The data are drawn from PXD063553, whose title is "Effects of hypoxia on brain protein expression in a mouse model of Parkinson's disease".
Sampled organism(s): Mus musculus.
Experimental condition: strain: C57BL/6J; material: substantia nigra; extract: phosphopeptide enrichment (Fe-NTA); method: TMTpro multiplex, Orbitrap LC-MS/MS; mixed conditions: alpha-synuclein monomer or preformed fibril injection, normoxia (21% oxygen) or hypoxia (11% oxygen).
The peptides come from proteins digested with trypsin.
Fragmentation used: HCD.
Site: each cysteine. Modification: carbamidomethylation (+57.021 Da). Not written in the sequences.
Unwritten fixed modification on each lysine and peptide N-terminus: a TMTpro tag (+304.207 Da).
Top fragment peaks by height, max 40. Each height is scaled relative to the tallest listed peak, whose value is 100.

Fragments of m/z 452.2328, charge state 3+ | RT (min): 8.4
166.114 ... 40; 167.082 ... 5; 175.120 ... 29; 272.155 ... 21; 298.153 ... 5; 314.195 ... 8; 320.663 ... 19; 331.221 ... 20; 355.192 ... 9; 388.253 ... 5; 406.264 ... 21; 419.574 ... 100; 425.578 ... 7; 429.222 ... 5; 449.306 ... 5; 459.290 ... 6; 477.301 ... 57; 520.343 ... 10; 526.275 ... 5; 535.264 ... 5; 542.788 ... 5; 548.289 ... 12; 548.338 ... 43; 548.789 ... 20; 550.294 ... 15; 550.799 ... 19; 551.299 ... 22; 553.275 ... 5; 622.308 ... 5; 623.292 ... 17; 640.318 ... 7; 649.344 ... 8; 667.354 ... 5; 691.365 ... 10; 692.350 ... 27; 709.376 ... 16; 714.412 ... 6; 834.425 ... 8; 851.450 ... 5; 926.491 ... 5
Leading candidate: TAAPS(+79.97)PDRR (0.99)
Elemental formula: C47[13C]7H93N16[15N]2O20P; Theoretical neutral mass: 1353.6727 Da; Intensity explained: 64%; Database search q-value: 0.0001; From protein: Potassium/sodium hyperpolarization-activated cyclic nucleotide-gated channel 2 (Hcn2, O88703); Residues: 830-838; Neutral mass: 1353.677 Da; Residues whose order the peaks leave open: P4-S5, P6-D7
Annotated peaks:
- 166.114: y(2)^2
- 175.120: y(1)
- 272.155: y(4)^2
- 314.195: y(2)-NH3
- 331.221: y(2)
- 355.192: y(6)-H3PO4^2
- 406.264: b(1)
- 419.574: prec-H3PO4^3
- 429.222: y(3)-NH3
- 449.306: a(2)
- 459.290: b(2)-H2O
- 477.301: b(2)
- 520.343: a(3)
- 526.275: y(4)-NH3
- 548.338: b(3)
- 709.376: y(6)-H3PO4
- 714.412: b(5)-H3PO4
- 851.450: y(8)-H3PO4
- 926.491: b(7)-H3PO4